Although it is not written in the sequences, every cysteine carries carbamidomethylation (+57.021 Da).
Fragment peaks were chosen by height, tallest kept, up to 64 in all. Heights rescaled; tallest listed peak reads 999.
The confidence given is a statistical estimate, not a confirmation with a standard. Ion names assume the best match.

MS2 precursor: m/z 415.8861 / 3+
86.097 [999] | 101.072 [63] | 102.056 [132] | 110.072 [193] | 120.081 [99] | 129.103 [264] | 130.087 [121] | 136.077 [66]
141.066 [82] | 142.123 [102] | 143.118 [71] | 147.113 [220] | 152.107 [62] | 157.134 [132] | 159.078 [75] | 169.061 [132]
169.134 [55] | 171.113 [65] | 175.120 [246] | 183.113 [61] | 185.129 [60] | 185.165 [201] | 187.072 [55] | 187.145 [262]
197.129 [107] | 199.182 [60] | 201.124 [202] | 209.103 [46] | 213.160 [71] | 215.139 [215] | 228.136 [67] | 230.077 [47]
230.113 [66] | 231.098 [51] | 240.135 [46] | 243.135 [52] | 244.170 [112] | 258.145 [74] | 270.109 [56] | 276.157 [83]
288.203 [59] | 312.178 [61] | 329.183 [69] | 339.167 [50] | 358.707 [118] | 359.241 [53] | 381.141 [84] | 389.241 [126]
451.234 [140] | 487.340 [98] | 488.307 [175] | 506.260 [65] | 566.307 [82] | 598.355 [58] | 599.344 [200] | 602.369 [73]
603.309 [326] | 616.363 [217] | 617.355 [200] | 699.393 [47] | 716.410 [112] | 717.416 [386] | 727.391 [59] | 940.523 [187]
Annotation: {"147.113": "y1", "487.340": "y4", "244.170": "y4^2", "602.369": "y5", "716.410": "y6", "358.707": "y6^2", "187.072": "b2", "129.103": "y1-18", "130.087": "y1-17", "940.523": "y8-18", "169.061": "b2-18", "270.109": "b3-18", "102.056": "a1", "159.078": "a2", "86.097": "imm(L/I)"}
Best match: EGTEINDALRK, 0.99
Modifications: none
Order taken from the database: E1-G2, T3-I5, A8-R10

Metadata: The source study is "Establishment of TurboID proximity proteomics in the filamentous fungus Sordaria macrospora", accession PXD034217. Sample from Sordaria macrospora. Recorded for this sample: material: mycelium; medium: Sordaria Westergaard's medium with 50 nM biotin and 40 mg/L arginine; time: 4 days growth; treatment: biotin boost 10 µM, 30 min; extract: biotin affinity purification (Strep-Tactin). Proteins were subjected to digestion with trypsin. Measured on Q Exactive HF. Charge deconvolution was applied to those fragments whose charge was readable.